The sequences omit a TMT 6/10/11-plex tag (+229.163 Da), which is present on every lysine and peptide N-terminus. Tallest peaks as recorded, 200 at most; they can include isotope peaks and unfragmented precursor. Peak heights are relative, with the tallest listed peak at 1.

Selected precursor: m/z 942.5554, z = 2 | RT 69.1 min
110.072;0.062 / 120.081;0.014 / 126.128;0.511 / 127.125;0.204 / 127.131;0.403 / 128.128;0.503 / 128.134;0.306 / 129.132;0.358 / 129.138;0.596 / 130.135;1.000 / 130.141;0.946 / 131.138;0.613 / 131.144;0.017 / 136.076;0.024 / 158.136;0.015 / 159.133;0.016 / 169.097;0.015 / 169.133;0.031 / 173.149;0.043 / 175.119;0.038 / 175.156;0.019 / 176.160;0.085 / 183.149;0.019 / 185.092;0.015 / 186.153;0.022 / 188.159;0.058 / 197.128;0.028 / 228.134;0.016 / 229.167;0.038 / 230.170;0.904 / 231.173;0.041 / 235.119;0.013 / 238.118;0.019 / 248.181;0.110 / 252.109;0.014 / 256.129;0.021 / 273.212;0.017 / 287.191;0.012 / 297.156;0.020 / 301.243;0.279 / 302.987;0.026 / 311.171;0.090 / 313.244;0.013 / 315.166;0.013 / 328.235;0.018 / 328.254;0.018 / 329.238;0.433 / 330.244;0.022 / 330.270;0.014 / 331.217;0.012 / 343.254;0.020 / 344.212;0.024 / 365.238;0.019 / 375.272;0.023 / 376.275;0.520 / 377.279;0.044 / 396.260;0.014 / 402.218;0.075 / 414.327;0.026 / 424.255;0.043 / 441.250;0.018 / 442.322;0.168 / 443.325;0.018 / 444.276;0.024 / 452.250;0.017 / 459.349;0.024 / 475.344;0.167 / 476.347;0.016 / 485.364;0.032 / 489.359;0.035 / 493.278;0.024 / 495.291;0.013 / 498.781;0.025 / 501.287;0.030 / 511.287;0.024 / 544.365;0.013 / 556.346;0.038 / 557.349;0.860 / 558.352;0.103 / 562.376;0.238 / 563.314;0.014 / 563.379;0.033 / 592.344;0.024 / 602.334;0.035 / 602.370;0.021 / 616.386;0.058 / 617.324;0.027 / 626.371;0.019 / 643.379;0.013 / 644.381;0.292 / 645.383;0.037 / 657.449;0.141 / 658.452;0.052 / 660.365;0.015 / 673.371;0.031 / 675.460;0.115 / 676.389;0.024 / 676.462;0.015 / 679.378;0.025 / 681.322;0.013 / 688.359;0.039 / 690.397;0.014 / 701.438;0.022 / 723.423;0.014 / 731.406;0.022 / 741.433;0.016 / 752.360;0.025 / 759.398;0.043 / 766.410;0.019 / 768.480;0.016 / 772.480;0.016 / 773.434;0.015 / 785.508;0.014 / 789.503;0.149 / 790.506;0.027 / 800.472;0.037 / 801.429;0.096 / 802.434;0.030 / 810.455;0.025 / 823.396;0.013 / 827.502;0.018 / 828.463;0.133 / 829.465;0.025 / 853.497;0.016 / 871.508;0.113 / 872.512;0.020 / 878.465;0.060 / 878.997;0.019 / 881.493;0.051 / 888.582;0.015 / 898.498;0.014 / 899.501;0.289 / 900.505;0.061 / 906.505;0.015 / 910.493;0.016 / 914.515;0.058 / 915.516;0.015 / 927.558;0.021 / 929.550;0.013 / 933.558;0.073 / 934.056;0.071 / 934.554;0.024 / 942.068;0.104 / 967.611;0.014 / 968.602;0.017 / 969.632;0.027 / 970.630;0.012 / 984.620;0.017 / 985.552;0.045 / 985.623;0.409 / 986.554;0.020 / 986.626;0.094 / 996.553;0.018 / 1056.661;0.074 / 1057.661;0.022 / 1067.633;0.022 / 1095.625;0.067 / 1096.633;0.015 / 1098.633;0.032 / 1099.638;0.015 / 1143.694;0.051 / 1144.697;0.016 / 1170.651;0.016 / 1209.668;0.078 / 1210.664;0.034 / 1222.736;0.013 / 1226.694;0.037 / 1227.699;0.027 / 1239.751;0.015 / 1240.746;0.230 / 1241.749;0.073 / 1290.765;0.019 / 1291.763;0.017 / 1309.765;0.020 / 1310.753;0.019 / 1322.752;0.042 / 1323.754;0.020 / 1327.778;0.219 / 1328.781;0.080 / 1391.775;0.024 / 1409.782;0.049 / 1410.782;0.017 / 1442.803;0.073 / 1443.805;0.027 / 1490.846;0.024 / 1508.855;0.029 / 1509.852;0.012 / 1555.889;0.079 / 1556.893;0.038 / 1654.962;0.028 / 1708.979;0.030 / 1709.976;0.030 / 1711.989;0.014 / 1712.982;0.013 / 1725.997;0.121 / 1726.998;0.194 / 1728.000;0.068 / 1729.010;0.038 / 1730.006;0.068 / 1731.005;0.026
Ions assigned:
- 126.13: reporter ion
- 127.13: reporter ion
- 127.13: reporter ion
- 128.13: reporter ion
- 128.13: reporter ion
- 129.13: reporter ion
- 129.14: reporter ion
- 130.14: reporter ion
- 130.14: reporter ion
- 131.14: reporter ion
- 131.14: reporter ion
- 169.10: int AP
- 169.13: int PV-CO
- 185.09: int SP
- 197.13: int PV
- 228.13: int NL
- 230.17: whole tag
- 231.17: whole tag isotope
- 238.12: int PSA-H2O
- 256.13: int PSA
- 297.16: int NLS-H2O
- 301.24: a1
- 311.17: int PVN
- 315.17: int NLS
- 329.24: b1
- 330.24: b1 isotope
- 376.28: y1
- 377.28: y1 isotope
- 414.33: a2
- 424.26: int PVNL
- 442.32: b2
- 443.33: b2 isotope
- 452.25: int PSAPV
- 475.34: y2
- 476.35: y2 isotope
- 511.29: int PVNLS
- 544.37: y3-H2O
- 557.35: b3
- 558.35: b3 isotope
- 562.38: y3
- 563.38: y3 isotope
- 616.39: a4
- 626.37: b4-H2O
- 644.38: b4
- 645.38: b4 isotope
- 657.45: y4-H2O
- 658.45: y4-H2O isotope
- 675.46: y4
- 676.46: y4 isotope
- 723.42: b5-H2O
- 741.43: b5
- 772.48: y5-NH3
- 789.50: y5
- 790.51: y5 isotope
- 800.47: a6
- 810.46: b6-H2O
- 828.46: b6
- 829.47: b6 isotope
- 871.51: a7
- 872.51: a7 isotope
- 881.49: b7-H2O
- 899.50: b7
- 900.51: b7 isotope
- 933.56: p-H2O 2+
- 934.06: p-H2O 2+ isotope
- 934.55: p-H2O 2+ 2nd isotope
- 967.61: y7-H2O
- 968.60: y7-NH3
- 985.62: y7
- 986.63: y7 isotope
- 996.55: b8
- 1056.66: y8
- 1057.66: y8 isotope
- 1067.63: a9
- 1095.63: b9
- 1096.63: b9 isotope
- 1143.69: y9
- 1144.70: y9 isotope
- 1209.67: b10
- 1210.66: b10 isotope
- 1222.74: y10-H2O
- 1240.75: y10
- 1241.75: y10 isotope
- 1309.77: y11-H2O
- 1322.75: b11
- 1327.78: y11
- 1328.78: y11 isotope
- 1391.78: b12-H2O
- 1409.78: b12
- 1410.78: b12 isotope
- 1442.80: y12
- 1443.81: y12 isotope
- 1490.85: b13-H2O
- 1508.86: b13
- 1509.85: b13 isotope
- 1555.89: y13
- 1556.89: y13 isotope
Likeliest peptide: VLDSPSAPVNLSVK
Match probability: 0.99
Molecular formula: C79[13C]8H148N18[15N]2O25
Monoisotopic mass: 1883.1134 Da
Mass error: -9.1 ppm
Cleavages seen: 13 of 13
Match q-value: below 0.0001
Protein's organism: Equus caballus
Precursor neutral mass: 1883.096 Da
Order not shown by the fragments: none
Probable second peptide in the scan: GDVTAQIALQPALK/2 at m/z 942.06, with b2 402.22, y2 489.36, b3 501.29, b4 602.33, b5 673.37, y5 785.51, b6 801.43, b7 914.52, y7 969.63, b8 985.55, b9 1098.63, b10 1226.69, b11 1323.75

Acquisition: The sample comes from Equus caballus. Conditions of this sample: strain: Warmblood; material: gluteus medius muscle; mixed groups: myofibrillar myopathy and control horses in one TMT10 set; extract: RIPA buffer protein extract, tryptic peptides. Digestion protease: trypsin. Measured on Q Exactive HF.